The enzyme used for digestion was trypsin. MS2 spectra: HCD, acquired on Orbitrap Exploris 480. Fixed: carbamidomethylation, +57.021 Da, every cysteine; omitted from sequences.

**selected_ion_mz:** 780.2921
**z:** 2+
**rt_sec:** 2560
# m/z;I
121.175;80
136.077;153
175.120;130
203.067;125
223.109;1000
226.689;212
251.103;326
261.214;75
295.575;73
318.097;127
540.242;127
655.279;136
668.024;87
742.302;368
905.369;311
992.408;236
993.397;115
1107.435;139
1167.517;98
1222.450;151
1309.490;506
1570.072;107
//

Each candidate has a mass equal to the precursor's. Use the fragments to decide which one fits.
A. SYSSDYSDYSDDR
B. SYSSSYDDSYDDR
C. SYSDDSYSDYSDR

Select C (SYSDDSYSDYSDR). Ion matches (b and y): 5 for A, 5 for B and 10 for C.

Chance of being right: 0.99
Fragment annotation: 136.077: immonium Y, 175.120: y(1), 203.067: internal SD, 223.109: a(2), 251.103: b(2), 318.097: internal SDD, 540.242: y(4), 655.279: y(5), 742.302: y(6), 905.369: y(7), 992.408: y(8), 1107.435: y(9), 1222.450: y(10), 1309.490: y(11)